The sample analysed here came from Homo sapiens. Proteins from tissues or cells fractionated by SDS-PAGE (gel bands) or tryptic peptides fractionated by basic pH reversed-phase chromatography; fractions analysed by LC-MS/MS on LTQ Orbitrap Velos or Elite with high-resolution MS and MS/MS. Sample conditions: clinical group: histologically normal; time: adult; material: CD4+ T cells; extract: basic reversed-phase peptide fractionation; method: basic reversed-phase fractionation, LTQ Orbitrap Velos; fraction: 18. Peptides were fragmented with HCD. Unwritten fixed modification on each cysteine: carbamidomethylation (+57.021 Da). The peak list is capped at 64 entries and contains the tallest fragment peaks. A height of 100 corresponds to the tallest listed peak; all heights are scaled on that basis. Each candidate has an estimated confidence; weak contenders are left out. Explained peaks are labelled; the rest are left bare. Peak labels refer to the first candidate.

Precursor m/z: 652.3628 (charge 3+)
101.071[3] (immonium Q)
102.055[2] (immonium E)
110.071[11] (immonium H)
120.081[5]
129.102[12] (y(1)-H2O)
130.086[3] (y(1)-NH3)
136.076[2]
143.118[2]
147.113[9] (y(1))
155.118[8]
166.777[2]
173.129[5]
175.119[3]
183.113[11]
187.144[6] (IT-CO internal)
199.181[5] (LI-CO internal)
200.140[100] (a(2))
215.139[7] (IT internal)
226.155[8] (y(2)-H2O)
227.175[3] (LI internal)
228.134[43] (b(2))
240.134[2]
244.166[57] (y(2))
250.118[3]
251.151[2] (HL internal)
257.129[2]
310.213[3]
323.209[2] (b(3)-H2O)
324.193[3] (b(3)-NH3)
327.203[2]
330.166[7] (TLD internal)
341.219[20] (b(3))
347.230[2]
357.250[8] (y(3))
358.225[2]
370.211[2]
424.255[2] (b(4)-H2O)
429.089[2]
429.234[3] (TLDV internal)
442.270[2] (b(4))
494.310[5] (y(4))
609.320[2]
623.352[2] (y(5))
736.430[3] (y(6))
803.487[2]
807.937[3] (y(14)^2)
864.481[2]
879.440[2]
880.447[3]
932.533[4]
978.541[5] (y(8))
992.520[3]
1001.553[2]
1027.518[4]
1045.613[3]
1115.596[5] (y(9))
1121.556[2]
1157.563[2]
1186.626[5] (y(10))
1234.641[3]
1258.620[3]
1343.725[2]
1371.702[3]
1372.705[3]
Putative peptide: NLITLDVAHNQLEHLPK (confidence 99%)
Theoretical neutral mass: 1954.0636 Da
Source protein: Leucine-rich repeat protein SHOC-2 (SHOC2, Q9UQ13)
Location: 239-255
Measured neutral mass: 1954.067 Da
Residues the ladder does not order: N1-L2, L5-V7, N10-Q11